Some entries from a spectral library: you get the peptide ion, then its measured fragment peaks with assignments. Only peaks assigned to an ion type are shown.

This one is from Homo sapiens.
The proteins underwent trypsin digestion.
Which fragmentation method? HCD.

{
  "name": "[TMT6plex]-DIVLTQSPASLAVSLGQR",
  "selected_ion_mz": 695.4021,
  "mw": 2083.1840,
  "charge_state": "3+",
  "peakList": [[101.071, 20, "imm(Q)"], [158.092, 15, "y1-17"], [173.129, 20, "int(SL-28)"], [175.119, 16, "y1"], [201.123, 14, "int(SL)"], [230.171, 27, "cleaved tag"], [238.119, 34, "int(SPA-18)"], [256.128, 15, "int(SPA)"], [343.172, 22, "y3-17"], [345.197, 58, "b1"], [458.281, 82, "b2"], [557.350, 100, "b3"], [560.313, 14, "y5"], [670.437, 56, "b4"], [730.419, 24, "y7"], [771.485, 15, "b5"], [1098.612, 14, "y11"]]
}
Conf.: very strong

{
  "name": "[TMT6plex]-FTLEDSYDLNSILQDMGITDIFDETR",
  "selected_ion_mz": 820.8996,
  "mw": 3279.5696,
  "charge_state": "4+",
  "peakList": [[120.081, 28, "imm(F)"], [136.076, 100, "imm(Y)"], [158.093, 9, "y1-17"], [175.119, 28, "y1"], [201.124, 24, "int(SI)"], [202.082, 13, "int(NS)"], [215.139, 11, "int(TL)"], [229.119, 10, "int(DL)"], [230.170, 16, "cleaved tag"], [244.094, 16, "int(QD)"], [259.140, 11, "y2-17"], [263.103, 11, "int(FD)"], [276.166, 37, "y2"], [279.098, 11, "int(YD)"], [315.166, 19, "int(LNS)"], [330.167, 16, "int(ITD)"], [357.177, 22, "int(LQD)"], [377.239, 10, "b1"], [405.209, 28, "y3"], [478.286, 19, "b2"], [520.238, 21, "y4"], [591.371, 30, "b3"], [667.305, 44, "y5"], [720.414, 36, "b4"], [780.391, 38, "y6"], [835.440, 47, "b5"], [895.420, 33, "y7"], [904.461, 28, "b6-18"], [922.470, 50, "b6"], [996.462, 48, "y8"], [1085.534, 12, "b7"], [1109.542, 10, "y9"], [1166.567, 15, "y10"], [1200.567, 67, "b8"], [1297.608, 9, "y11"], [1427.698, 10, "b10"]]
}
Conf.: very strong